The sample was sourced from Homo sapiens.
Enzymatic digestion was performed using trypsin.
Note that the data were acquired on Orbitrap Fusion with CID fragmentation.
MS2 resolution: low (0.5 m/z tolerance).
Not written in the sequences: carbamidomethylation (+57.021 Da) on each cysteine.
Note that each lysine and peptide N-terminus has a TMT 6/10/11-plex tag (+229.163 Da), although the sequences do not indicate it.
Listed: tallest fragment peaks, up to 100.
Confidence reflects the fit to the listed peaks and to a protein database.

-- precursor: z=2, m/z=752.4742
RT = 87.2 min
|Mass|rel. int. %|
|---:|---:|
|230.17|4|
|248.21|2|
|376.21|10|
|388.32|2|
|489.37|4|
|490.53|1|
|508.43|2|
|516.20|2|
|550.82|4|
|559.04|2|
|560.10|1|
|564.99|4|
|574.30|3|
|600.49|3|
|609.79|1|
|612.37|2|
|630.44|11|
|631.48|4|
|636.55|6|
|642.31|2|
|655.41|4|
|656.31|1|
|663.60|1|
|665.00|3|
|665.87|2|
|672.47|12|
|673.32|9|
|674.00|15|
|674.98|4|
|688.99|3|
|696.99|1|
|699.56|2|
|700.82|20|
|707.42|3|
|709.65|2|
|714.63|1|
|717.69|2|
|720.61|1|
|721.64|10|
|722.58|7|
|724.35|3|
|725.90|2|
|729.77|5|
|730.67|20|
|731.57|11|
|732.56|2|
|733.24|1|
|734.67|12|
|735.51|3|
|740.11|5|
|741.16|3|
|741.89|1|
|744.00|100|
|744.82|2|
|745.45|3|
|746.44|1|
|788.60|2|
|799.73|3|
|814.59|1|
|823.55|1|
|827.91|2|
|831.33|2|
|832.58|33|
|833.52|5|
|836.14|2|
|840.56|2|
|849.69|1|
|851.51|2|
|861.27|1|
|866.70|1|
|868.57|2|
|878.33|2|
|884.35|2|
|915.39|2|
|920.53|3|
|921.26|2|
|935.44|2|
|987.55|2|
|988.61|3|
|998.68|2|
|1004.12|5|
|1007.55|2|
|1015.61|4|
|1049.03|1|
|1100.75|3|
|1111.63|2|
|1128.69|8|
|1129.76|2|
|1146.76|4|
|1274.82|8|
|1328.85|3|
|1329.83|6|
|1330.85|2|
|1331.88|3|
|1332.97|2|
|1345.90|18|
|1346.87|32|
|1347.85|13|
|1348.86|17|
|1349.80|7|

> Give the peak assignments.
y1 (376.21), y2 (489.37), y3 (636.55), y5 (832.58), y6 (988.61), y7^2 (559.04), b4 (672.47), b6 (868.57), b7 (1015.61), b8 (1128.69), b4-NH3 (655.41), b6-NH3 (851.51), b8-NH3 (1111.63), a6 (840.56), y2 isotope (490.53), b4-NH3 isotope (656.31), y5 isotope (833.52), b8 isotope (1129.76)

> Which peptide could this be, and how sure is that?
GTQRPVFLK
Assignment confidence: very high, 99%
Not ruled out: none close

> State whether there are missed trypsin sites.
None.

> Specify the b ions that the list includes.
b4, b6, b7 and b8.

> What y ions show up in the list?
y1, y2, y3, y5, y6 and y7.